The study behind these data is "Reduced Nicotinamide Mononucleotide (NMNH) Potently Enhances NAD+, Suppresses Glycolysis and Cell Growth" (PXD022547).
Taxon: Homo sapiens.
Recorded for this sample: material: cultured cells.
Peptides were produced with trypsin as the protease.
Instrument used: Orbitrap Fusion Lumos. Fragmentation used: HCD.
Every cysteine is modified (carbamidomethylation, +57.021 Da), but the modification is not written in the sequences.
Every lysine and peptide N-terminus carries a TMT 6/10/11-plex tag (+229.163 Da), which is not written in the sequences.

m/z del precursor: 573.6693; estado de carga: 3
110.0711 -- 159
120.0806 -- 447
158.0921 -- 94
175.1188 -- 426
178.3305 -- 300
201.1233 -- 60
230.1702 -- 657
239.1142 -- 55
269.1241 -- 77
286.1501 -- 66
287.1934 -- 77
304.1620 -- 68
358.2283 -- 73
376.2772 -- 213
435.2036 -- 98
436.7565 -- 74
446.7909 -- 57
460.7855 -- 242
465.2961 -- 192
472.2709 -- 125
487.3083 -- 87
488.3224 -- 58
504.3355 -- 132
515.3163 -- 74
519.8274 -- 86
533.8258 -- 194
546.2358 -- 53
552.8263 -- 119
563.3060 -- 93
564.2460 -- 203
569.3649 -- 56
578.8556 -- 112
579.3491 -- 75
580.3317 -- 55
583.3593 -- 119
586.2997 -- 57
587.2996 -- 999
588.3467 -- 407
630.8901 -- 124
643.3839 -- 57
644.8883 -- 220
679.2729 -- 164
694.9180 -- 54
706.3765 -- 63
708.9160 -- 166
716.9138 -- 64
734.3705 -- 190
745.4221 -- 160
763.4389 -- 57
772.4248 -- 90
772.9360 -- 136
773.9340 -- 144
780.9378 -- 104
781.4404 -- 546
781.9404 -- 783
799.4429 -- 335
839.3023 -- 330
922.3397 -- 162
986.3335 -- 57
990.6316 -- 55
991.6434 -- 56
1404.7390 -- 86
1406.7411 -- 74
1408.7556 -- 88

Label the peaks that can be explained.
175.1188 y1 +R, 799.4429 y7, 578.8556 y8 2+ +K, 643.3839 y9 2+ +E, 716.9138 y10 2+ +F, 287.1934 b1 +G, 563.3060 b3 +FE, 460.7855 b4 2+ +K, 552.8263 b6 2+ +PS, 588.3467 b7 2+ +A, 644.8883 b8 2+ +I, 708.9160 b9 2+ +Q, 772.9360 b10 2+ +Q, 158.0921 y1-NH3, 286.1501 y2-NH3, 781.4404 y7-H2O, 579.3491 b7-H2O 2+, 120.0806 imm(F), 230.1702 cleaved tag

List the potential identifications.
GFEKPSAIQQR (almost certain, 99%)

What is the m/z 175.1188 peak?
m/z 175.1188 represents y1, namely the last residue (R), charge 1+.